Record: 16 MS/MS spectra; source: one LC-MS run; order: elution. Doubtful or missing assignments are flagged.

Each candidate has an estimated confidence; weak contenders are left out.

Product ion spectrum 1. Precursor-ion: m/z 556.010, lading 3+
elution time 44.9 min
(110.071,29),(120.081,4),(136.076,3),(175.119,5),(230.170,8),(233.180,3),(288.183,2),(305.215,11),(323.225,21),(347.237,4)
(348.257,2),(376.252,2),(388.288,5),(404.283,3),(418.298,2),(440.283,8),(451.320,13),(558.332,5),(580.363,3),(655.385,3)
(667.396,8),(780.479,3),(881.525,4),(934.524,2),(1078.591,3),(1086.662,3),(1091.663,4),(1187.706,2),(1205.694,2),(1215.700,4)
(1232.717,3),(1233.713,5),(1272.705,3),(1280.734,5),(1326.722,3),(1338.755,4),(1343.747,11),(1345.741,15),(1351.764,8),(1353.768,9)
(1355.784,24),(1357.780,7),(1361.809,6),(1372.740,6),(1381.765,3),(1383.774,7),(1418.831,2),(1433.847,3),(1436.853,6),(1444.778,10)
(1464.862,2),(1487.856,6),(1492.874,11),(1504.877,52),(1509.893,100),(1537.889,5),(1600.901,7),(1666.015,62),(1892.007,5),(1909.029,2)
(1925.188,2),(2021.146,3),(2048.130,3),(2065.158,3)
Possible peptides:
1. (+304.21)-NRPLTLSEK(+304.21) (prob. 90%)
Order not shown by the fragments: N1-R2, P3-L4
What each peak is:
mz,ion
288.183,b2++
305.215,intact tag
451.320,y1+
558.332,b2-NH3+
580.363,y2+
655.385,b3-NH3+
667.396,y3+
780.479,y4+
881.525,y5+
1086.662,b7+
1091.663,y7+
1187.706,a8+
1215.700,b8+
1666.015,parent+

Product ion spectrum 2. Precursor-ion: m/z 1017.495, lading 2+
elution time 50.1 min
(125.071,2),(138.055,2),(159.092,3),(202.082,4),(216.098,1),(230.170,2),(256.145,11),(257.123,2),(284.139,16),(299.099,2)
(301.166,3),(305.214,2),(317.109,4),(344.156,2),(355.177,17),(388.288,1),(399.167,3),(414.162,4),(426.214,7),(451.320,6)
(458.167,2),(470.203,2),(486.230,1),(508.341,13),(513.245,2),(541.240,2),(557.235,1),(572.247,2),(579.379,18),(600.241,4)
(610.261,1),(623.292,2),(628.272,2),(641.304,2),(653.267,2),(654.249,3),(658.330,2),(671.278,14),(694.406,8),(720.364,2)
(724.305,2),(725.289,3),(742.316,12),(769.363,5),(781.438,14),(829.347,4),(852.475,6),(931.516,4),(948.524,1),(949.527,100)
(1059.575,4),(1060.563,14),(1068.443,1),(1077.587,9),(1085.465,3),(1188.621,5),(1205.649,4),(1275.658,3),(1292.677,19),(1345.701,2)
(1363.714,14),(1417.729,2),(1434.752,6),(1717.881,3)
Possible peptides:
1. NSDPWAASQQPASDAGK(+304.21) (prob. 99%)
Order not shown by the fragments: N1-S2
What each peak is:
mz,ion
159.092,W immonium
202.082,b2+
216.098,SQ internal
256.145,PW-CO internal
257.123,QQ internal
284.139,PW internal
299.099,b3-H2O+
305.214,intact tag
317.109,b3+
344.156,SQQ internal
355.177,PWA internal
399.167,DPW internal
414.162,b4+
426.214,PWAA internal
451.320,y1+
470.203,DPWA internal
508.341,y2+
513.245,PWAAS internal
572.247,a5+
579.379,y3+
600.241,b5+
641.304,PWAASQ internal
653.267,b6-H2O+
654.249,b6-NH3+
671.278,b6+
694.406,y4+
724.305,b7-H2O+
725.289,b7-NH3+
742.316,b7+
781.438,y5+
829.347,b8+
852.475,y6+
931.516,y7-H2O+
949.527,y7+
1059.575,y8-H2O+
1060.563,y8-NH3+
1068.443,b10-NH3+
1077.587,y8+
1085.465,b10+
1188.621,y9-NH3+
1205.649,y9+
1275.658,y10-NH3+
1292.677,y10+
1345.701,y11-H2O+
1363.714,y11+
1417.729,y12-NH3+
1434.752,y12+
1717.881,y14+

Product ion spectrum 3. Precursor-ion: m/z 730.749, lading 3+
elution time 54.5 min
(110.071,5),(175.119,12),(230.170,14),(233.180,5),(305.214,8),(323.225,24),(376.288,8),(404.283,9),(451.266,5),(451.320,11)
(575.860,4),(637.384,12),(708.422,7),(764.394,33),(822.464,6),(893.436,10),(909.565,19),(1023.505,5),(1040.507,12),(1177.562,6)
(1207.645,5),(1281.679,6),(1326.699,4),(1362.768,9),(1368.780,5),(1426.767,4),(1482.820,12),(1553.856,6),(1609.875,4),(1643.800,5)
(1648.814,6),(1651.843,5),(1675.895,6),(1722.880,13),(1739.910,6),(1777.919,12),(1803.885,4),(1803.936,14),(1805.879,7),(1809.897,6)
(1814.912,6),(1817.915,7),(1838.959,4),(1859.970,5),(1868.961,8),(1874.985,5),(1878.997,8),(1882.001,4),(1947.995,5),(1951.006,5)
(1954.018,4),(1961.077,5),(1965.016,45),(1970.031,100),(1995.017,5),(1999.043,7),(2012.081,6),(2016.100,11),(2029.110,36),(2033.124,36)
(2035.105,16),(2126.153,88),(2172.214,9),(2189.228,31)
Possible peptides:
1. (+304.21)-K(+304.21)GDLQW(+31.99)NAGEK(+304.21) (prob. 40%)
What each peak is:
mz,ion
305.214,intact tag
451.320,y1+
575.860,b5++
637.384,y3+
708.422,y4+
822.464,y5+
909.565,b3+
1023.505,y6-NH3+
1281.679,y8+
1368.780,b6+
1482.820,b7+
1553.856,b8+
1722.880,b10-NH3+
1739.910,b10+

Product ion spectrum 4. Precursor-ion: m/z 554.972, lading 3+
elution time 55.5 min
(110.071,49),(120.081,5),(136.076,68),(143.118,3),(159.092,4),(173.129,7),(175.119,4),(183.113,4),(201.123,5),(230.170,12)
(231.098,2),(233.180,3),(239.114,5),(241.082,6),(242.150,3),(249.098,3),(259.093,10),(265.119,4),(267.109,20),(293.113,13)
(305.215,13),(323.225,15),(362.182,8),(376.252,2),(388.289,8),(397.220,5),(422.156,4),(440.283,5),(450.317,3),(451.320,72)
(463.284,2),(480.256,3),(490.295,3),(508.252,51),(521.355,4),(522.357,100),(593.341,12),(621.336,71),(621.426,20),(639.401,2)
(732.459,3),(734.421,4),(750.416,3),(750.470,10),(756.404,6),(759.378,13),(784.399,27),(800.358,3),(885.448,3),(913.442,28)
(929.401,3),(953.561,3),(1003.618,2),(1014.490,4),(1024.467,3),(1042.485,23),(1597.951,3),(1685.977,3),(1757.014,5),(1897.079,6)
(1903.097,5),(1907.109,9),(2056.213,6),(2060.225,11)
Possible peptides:
1. HEIQIYEEVAK(+304.21) (prob. 99%)
Order not shown by the fragments: H1-E2, I3-Q4
What each peak is:
mz,ion
110.071,H immonium
136.076,Y immonium
231.098,EE-CO internal
239.114,a2+
241.082,EE-H2O internal
242.150,IQ internal
249.098,b2-H2O+
259.093,EE internal
265.119,YE-CO internal
267.109,b2+
293.113,YE internal
305.215,intact tag
362.182,b3-H2O+
422.156,YEE internal
451.320,y1+
480.256,a4+
508.252,b4+
522.357,y2+
593.341,a5+
621.336,b5+
621.426,y3+
732.459,y4-H2O+
750.470,y4+
756.404,a6+
784.399,b6+
885.448,a7+
913.442,b7+
1014.490,a8+
1024.467,b8-H2O+
1042.485,b8+

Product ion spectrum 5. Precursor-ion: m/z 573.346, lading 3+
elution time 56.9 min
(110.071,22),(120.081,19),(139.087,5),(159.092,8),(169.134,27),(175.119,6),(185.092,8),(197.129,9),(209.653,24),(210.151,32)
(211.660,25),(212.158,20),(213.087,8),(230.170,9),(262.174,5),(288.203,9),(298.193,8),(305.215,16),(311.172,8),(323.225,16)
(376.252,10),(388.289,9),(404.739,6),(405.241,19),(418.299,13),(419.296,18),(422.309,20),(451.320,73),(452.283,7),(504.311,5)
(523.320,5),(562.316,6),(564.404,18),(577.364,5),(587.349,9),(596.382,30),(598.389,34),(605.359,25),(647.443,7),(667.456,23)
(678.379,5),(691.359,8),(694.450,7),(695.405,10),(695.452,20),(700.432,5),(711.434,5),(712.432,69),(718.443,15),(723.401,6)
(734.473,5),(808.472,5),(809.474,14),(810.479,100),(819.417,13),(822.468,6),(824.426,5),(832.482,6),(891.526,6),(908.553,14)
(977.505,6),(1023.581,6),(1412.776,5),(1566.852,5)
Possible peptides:
1. (+304.21)-YELVVDK(+304.21)SR at M+1 (prob. 45%)
2. (+304.21)-LVQGYTGPFK(+304.21) (prob. 5%)
Different peptides fit this precursor.
What each peak is, taking the likeliest candidate:
mz,ion
175.119,y1+
305.215,intact tag
405.241,y4++
504.311,y6++
694.450,y3+
695.452,y3+ M+1
809.474,b4+
810.479,b4+ M+1
891.526,y5-NH3+
908.553,b5+
1023.581,b6+

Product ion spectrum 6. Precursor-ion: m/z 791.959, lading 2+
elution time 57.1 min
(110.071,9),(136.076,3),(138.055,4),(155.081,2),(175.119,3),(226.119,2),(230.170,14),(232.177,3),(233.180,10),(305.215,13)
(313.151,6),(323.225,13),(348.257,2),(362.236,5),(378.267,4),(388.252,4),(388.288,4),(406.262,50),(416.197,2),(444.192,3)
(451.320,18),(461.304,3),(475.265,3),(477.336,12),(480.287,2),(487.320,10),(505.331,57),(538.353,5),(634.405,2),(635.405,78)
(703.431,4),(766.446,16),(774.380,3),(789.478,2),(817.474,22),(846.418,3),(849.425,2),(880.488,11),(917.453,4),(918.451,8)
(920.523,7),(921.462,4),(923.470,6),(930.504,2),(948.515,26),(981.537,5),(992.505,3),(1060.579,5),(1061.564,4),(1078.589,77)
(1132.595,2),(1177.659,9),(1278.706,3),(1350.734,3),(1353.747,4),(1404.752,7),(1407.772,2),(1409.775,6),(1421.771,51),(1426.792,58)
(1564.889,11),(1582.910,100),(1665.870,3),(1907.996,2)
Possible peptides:
1. (+304.21)-TVPTNMPSK(+304.21) (prob. 99%)
Order not shown by the fragments: none
What each peak is:
mz,ion
305.215,intact tag
313.151,PTN internal
378.267,a1+
406.262,b1+
444.192,PTNM internal
451.320,y1+
477.336,a2+
487.320,b2-H2O+
505.331,b2+
538.353,y2+
635.405,y3+
703.431,b4+
766.446,y4+
789.478,a5+
817.474,b5+
880.488,y5+
920.523,a6+
930.504,b6-H2O+
948.515,b6+
981.537,y6+
1060.579,y7-H2O+
1061.564,y7-NH3+
1078.589,y7+
1132.595,b8+
1177.659,y8+
1582.910,parent+

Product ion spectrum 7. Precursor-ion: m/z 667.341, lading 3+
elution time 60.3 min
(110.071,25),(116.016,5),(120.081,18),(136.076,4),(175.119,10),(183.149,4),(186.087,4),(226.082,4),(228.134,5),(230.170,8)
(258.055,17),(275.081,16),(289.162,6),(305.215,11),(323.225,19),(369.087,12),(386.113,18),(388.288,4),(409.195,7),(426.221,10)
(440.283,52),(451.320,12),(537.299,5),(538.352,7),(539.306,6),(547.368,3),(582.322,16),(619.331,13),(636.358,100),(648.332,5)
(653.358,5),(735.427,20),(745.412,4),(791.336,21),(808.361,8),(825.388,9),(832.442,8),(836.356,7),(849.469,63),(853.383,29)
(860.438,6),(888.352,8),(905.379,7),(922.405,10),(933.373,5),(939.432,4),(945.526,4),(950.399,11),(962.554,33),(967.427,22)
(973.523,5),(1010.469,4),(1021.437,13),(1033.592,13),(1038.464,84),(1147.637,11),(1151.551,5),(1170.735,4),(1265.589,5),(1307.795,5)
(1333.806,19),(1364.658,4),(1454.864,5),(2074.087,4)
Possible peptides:
1. (+304.21)-C(+57.02)N(-17.03)QYNALNVPLHNR (prob. 50%)
2. (+304.21)-C(+57.02)NQ(-17.03)YNALNVPLHNR (prob. 25%)
The doubt is over which residue is modified.
What each peak is, taking the likeliest candidate:
mz,ion
110.071,H immonium
136.076,Y immonium
175.119,y1+
186.087,NA internal
226.082,N(-17.03)Q internal
228.134,LN internal
289.162,y2+
305.215,intact tag
409.195,y3-NH3+
426.221,y3+
539.306,y4+
619.331,y5-NH3+
636.358,y5+
735.427,y6+
825.388,a4+
832.442,y7-NH3+
836.356,b4-NH3+
849.469,y7+
853.383,b4+
939.432,a5+
945.526,y8-NH3+
950.399,b5-NH3+
962.554,y8+
967.427,b5+
1010.469,a6+
1021.437,b6-NH3+
1033.592,y9+
1038.464,b6+
1147.637,y10+
1151.551,b7+
1265.589,b8+
1364.658,b9+

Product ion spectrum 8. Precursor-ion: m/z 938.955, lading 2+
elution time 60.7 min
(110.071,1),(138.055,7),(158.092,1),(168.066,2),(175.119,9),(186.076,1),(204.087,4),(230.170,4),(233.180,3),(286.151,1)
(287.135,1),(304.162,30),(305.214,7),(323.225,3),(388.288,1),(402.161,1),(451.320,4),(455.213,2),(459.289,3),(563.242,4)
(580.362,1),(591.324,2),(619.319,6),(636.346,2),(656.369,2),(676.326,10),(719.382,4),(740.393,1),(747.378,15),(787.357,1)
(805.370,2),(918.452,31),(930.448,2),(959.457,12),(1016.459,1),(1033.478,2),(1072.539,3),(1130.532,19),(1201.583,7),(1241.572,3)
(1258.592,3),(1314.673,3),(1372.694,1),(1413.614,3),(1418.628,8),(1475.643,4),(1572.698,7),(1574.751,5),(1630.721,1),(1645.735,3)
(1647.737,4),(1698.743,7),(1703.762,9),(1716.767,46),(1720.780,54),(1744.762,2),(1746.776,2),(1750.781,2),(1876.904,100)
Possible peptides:
1. (+304.21)-PGC(+57.02)QPDLELGSDER (prob. 99%)
Order not shown by the fragments: G10-D12
What each peak is:
mz,ion
158.092,y1-NH3+
175.119,y1+
286.151,y2-H2O+
287.135,y2-NH3+
304.162,y2+
305.214,intact tag
402.161,y3-NH3+
455.213,PDLE internal
459.289,b2+
563.242,y5+
591.324,a3+
619.319,b3+
676.326,y6+
719.382,a4+
747.378,b4+
787.357,y7-H2O+
805.370,y7+
918.452,y8+
930.448,parent-NH3++
959.457,b6+
1016.459,y9-NH3+
1033.478,y9+
1072.539,b7+
1130.532,y10+
1201.583,b8+
1241.572,y11-NH3+
1258.592,y11+
1314.673,b9+
1418.628,y12+
1475.643,y13+
1876.904,parent+

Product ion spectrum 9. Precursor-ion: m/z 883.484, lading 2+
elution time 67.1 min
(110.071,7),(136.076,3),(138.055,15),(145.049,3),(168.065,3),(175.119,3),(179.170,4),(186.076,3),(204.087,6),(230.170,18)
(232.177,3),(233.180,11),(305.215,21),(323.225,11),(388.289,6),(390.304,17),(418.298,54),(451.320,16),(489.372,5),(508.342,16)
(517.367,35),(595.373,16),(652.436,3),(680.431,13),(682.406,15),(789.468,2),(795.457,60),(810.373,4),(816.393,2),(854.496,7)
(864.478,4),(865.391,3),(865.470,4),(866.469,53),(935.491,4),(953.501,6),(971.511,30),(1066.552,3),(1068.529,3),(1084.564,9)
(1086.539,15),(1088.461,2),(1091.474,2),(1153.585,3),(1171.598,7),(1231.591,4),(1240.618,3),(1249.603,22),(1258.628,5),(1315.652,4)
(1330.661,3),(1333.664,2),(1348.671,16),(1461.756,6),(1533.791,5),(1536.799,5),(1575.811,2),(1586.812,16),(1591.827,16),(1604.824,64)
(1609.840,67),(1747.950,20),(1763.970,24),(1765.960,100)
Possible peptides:
1. (+304.21)-LVYDSW(+15.99)SSGK(+304.21) (prob. 75%)
What each peak is:
mz,ion
136.076,Y immonium
305.215,intact tag
390.304,a1+
418.298,b1+
451.320,y1+
489.372,a2+
508.342,y2+
517.367,b2+
595.373,y3+
652.436,a3+
680.431,b3+
682.406,y4+
795.457,b4+
864.478,b5-H2O+
866.469,y5-H2O+
953.501,y6-H2O+
971.511,y6+
1066.552,b6-H2O+
1068.529,y7-H2O+
1084.564,b6+
1086.539,y7+
1153.585,b7-H2O+
1171.598,b7+
1231.591,y8-H2O+
1240.618,b8-H2O+
1249.603,y8+
1258.628,b8+
1315.652,b9+
1330.661,y9-H2O+
1348.671,y9+
1765.960,parent+

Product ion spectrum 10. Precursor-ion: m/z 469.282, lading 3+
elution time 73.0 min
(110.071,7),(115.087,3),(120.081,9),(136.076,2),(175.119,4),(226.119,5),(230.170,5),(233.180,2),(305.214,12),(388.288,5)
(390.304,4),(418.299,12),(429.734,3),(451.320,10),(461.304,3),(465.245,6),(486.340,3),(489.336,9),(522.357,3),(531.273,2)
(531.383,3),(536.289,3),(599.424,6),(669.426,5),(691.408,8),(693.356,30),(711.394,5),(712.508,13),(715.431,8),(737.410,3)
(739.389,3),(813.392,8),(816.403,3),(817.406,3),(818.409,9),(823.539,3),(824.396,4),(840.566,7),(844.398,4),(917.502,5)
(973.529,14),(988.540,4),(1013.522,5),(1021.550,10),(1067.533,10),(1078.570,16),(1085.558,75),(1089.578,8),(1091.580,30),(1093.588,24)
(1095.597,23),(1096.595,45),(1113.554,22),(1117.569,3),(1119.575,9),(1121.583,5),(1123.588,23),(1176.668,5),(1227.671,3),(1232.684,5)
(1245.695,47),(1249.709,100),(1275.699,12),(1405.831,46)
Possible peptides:
1. (+304.21)-LAPEFAK(+304.21) and a sodium ion in place of a proton (+21.982 Da), position not fixed by the fragments (prob. 40%)
What each peak is:
mz,ion
120.081,F immonium
305.214,intact tag
390.304,a1+
418.299,b1+
451.320,y1+
489.336,b2+
522.357,y2+
669.426,y3+
737.410,b4+
917.502,y5+
988.540,y6+
1405.831,parent+

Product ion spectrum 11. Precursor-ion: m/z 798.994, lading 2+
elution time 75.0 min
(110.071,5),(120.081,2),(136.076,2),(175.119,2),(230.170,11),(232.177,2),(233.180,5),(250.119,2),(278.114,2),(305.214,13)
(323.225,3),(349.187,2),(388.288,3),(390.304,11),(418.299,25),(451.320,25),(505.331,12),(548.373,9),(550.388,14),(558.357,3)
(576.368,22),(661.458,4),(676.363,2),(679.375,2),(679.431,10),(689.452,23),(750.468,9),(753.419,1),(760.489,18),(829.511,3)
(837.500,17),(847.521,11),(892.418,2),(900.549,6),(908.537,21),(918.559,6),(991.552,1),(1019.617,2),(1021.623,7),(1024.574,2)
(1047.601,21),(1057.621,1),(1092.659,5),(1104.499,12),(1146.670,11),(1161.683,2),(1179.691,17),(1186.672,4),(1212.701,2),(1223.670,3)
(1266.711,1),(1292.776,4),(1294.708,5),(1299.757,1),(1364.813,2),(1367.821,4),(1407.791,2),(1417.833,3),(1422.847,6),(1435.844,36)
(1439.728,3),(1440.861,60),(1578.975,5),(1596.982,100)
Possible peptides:
1. (+304.21)-ISAIASAEVK(+304.21) (prob. 99%)
Order not shown by the fragments: none
What each peak is:
mz,ion
305.214,intact tag
390.304,a1+
418.299,b1+
451.320,y1+
505.331,b2+
548.373,a3+
550.388,y2+
558.357,b3-H2O+
576.368,b3+
661.458,a4+
679.431,y3+
689.452,b4+
750.468,y4+
760.489,b5+
829.511,b6-H2O+
837.500,y5+
847.521,b6+
900.549,b7-H2O+
908.537,y6+
918.559,b7+
1021.623,y7+
1047.601,b8+
1092.659,y8+
1146.670,b9+
1161.683,y9-H2O+
1179.691,y9+
1596.982,parent+

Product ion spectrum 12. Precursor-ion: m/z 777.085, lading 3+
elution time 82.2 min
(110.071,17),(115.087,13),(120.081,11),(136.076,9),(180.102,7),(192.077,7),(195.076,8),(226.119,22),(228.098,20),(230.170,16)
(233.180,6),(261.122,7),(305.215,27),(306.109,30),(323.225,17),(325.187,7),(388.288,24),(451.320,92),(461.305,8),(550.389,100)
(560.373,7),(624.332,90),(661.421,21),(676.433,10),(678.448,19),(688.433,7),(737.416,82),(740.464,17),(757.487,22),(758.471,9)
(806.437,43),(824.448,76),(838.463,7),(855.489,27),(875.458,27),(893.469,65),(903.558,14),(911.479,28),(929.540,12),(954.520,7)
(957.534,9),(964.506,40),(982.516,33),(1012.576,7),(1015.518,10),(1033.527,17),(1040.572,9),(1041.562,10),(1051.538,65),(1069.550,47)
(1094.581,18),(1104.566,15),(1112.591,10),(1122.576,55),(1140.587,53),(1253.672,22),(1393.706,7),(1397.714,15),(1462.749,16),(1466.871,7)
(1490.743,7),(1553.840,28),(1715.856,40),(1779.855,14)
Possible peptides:
1. (+304.21)-FGDLSSASAIM(+15.99)GN(-17.03)PQVK(+304.21) (prob. 65%)
2. (+304.21)-FGDLSSASAIM(+15.99)GNPQ(-17.03)VK(+304.21) (prob. 5%)
The doubt is over which residue is modified.
What each peak is, taking the likeliest candidate:
mz,ion
120.081,F immonium
195.076,N(-17.03)P internal
226.119,PQ internal
305.215,intact tag
325.187,PQV internal
451.320,y1+
550.389,y2+
624.332,b3+
661.421,y3-NH3+
678.448,y3+
737.416,b4+
757.487,y4-H2O+
758.471,y4-NH3+
806.437,b5-H2O+
824.448,b5+
855.489,y5-NH3+
893.469,b6-H2O+
911.479,b6+
929.540,y6+
954.520,a7+
964.506,b7-H2O+
982.516,b7+
1012.576,y7-CH4SO+
1051.538,b8-H2O+
1069.550,b8+
1112.591,a9+
1122.576,b9-H2O+
1140.587,b9+
1253.672,b10+
1490.743,b13-CH4SO+
1715.856,b15-CH4SO+
1779.855,b15+

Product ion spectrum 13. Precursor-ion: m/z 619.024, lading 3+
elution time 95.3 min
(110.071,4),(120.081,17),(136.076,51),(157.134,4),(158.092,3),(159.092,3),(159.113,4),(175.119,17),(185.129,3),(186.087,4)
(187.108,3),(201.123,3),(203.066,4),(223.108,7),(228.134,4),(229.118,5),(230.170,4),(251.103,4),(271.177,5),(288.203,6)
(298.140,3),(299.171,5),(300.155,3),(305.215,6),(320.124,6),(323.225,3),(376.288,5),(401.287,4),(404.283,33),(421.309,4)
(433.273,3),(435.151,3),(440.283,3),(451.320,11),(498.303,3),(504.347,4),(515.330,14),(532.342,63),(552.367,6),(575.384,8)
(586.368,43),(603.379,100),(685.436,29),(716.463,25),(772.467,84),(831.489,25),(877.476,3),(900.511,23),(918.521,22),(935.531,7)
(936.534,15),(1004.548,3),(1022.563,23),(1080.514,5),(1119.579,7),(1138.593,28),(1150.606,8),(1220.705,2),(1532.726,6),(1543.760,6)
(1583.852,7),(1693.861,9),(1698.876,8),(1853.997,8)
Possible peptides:
1. (+304.21)-VQALDSYSVANLIR at M+2 (prob. 99%)
Order not shown by the fragments: none
What each peak is:
mz,ion
136.076,Y immonium
157.134,AL-CO internal
158.092,y1-NH3+
159.113,SV-CO internal
175.119,y1+
185.129,AL internal
186.087,AN internal
187.108,SV internal
201.123,LD-CO internal
203.066,DS internal
223.108,SY-CO internal
228.134,NL internal
229.118,LD internal
251.103,SY internal
271.177,y2-NH3+
288.203,y2+
299.171,ANL internal
300.155,ALD internal
305.215,intact tag
376.288,a1+
401.287,y3+
404.283,b1+
498.303,y4-NH3+
504.347,a2+
515.330,y4+
532.342,b2+
575.384,a3+
586.368,y5+
603.379,b3+
685.436,y6+
716.463,b4+
772.467,y7+
831.489,b5+
900.511,b6-H2O+
918.521,b6+
935.531,y8+
936.534,y8+ M+1
1004.548,y9-H2O+
1022.563,y9+
1119.579,y10-H2O+
1150.606,b8-H2O+

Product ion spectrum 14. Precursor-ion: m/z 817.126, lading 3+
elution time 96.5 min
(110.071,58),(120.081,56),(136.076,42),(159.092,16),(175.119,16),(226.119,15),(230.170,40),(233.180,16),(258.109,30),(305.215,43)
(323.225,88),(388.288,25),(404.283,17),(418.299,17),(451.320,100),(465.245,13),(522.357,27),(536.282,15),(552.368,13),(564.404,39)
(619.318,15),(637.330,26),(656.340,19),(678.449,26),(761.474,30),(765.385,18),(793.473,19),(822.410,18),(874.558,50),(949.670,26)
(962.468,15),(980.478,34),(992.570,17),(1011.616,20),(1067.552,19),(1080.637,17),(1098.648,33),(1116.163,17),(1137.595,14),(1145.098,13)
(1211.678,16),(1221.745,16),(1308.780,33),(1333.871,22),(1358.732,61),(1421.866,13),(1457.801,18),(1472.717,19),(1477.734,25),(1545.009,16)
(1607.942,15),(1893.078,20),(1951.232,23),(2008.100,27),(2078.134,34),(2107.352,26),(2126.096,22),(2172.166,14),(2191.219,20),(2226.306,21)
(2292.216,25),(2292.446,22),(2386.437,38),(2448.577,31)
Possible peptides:
1. (+304.21)-LETLLHSMEVAQN(+0.98)GVAK(+304.21) (prob. 99%)
Order not shown by the fragments: E2-L4, M8-E9, A11-Q12, G14-V15
What each peak is:
mz,ion
110.071,H immonium
305.215,intact tag
418.299,b1+
451.320,y1+
522.357,y2+
678.449,y4+
761.474,b4+
793.473,y5+
874.558,b5+
992.570,y7+
1011.616,b6+
1080.637,b7-H2O+
1098.648,b7+
1211.678,b8-H2O+
1358.732,b9+
1457.801,b10+

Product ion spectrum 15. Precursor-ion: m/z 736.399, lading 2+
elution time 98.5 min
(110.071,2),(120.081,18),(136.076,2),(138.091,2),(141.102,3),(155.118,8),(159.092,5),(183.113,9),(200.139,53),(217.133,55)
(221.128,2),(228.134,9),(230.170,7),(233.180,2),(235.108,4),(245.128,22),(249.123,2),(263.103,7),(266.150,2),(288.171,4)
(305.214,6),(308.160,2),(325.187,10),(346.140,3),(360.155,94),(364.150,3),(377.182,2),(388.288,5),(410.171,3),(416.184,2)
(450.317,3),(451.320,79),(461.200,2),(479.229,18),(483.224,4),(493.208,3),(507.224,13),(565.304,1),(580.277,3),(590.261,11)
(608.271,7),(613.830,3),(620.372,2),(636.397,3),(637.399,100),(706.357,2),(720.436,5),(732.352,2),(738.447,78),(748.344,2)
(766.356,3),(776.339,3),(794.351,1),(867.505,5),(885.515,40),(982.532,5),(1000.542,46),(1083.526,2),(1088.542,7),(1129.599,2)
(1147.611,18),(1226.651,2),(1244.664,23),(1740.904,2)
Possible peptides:
1. NLPFDFTWK(+304.21) (prob. 99%)
Order not shown by the fragments: N1-L2
What each peak is:
mz,ion
120.081,F immonium
159.092,W immonium
200.139,a2+
217.133,PF-CO internal
221.128,FT-CO internal
228.134,b2+
235.108,FD-CO internal
245.128,PF internal
249.123,FT internal
263.103,FD internal
305.214,intact tag
308.160,b3-NH3+
325.187,b3+
346.140,DFT-H2O internal
360.155,PFD internal
364.150,DFT internal
410.171,FDF internal
451.320,y1+
507.224,PFDF internal
565.304,y6-H2O++
608.271,PFDFT internal
613.830,y7-H2O++
620.372,y2-NH3+
637.399,y2+
720.436,y3-H2O+
738.447,y3+
794.351,PFDFTW internal
867.505,y4-H2O+
885.515,y4+
982.532,y5-H2O+
1000.542,y5+
1129.599,y6-H2O+
1147.611,y6+
1226.651,y7-H2O+
1244.664,y7+

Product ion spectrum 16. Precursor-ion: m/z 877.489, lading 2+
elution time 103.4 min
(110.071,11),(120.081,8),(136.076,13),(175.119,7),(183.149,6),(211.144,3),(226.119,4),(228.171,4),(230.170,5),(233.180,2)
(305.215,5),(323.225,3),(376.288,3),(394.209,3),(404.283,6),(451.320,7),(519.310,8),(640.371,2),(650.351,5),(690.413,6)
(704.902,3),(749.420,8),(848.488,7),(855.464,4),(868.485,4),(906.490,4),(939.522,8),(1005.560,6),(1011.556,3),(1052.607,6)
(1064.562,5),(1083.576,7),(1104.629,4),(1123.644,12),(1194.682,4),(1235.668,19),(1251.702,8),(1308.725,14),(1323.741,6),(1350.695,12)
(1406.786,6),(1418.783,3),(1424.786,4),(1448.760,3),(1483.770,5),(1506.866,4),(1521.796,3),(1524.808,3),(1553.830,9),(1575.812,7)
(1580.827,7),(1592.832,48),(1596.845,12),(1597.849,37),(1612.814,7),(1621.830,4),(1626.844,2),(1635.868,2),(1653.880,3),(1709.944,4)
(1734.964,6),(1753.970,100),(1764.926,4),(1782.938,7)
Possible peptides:
1. (+304.21)-VDMVVSELTSTIR (prob. 99%)
Order not shown by the fragments: S6-E7, L8-I12
What each peak is:
mz,ion
175.119,y1+
305.215,intact tag
376.288,a1+
404.283,b1+
519.310,b2+
650.351,b3+
690.413,y6+
749.420,b4+
848.488,b5+
868.485,parent-H2O++
906.490,y8+
1005.560,y9+
1064.562,b7+
1104.629,y10+
1235.668,y11+
1350.695,y12+
1448.760,b11-H2O+
1753.970,parent+

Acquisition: The sample derives from Rattus norvegicus. Conditions of this sample: material: hippocampus; time: young adult (8 weeks old at start); tmt mix: ethanol gavage and water gavage rats; fraction: 9. Digest: trypsin. Instrument = Q Exactive HF.